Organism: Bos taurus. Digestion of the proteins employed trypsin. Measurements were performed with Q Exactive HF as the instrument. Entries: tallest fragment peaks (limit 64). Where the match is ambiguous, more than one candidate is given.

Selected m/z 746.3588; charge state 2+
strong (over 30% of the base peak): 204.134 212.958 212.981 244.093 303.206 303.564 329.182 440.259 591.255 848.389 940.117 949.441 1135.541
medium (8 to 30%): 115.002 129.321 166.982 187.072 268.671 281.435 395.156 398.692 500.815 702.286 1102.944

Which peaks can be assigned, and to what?
204.134 (y2 +GK); 303.206 (y3 +V); 440.259 (y4 +H); 591.255 (y5 +C[+47.9847]); 848.389 (y8 +GTV); 949.441 (y9 +T); 1135.541 (y11 +SV); 187.072 (b2 +GE); 244.093 (b3 +G)

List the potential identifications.
GEGLSVTGTVC[+47.9847]HVGK 90%

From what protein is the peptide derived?
Dehydrogenase/reductase SDR family member 4 (DHRS4, Q8SPU8), residues 79 to 93.